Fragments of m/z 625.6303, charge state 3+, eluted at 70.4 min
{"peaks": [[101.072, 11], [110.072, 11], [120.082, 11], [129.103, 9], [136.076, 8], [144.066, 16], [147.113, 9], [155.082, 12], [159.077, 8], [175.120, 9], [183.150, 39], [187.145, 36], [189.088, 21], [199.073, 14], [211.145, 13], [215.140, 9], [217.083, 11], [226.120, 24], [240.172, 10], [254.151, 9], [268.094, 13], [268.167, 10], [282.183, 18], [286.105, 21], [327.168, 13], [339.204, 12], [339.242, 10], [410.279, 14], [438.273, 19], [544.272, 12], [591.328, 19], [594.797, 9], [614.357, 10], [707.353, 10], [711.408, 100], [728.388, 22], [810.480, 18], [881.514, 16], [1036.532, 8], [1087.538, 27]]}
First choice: DTSASPQTPFDHPTFAR (prob. 0.90)
Formula: C82H119N23O28 | Error: +5.1 ppm | Backbone bonds with an ion: 7 of 16 | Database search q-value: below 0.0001 | From protein: Inositol hexakisphosphate and diphosphoinositol-pentakisphosphate kinase (VIP1, A0A1D8PMU9) | Species: Candida albicans | Neutral mass: 1873.869 Da
Ions assigned: [(175.120, "y(1)"), (591.328, "y(5)"), (728.388, "y(6)"), (1087.538, "y(9)"), (544.272, "y(9)^2"), (594.797, "y(10)^2"), (707.353, "y(12)^2"), (217.083, "b(2)"), (199.073, "b(2)-H2O"), (286.105, "b(3)-H2O"), (189.088, "a(2)"), (327.168, "int PQT"), (101.072, "imm(Q)"), (110.072, "imm(H)"), (120.082, "imm(F)")]
Another precursor seems to contribute: VGPIAVPPGEAIK (2+, m/z 624.37): y(1) 147.113, b(3) 254.151, b(5) 438.273, y(6) 614.357, y(7) 711.408, y(8) 810.480, y(9) 881.514

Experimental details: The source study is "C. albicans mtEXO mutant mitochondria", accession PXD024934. Sampled organism(s): Candida albicans. Conditions of this sample: material: isolated mitochondria; extract: FASP trypsin digest. Proteins were digested with trypsin. Note that the data were acquired on LTQ Orbitrap Elite with HCD fragmentation.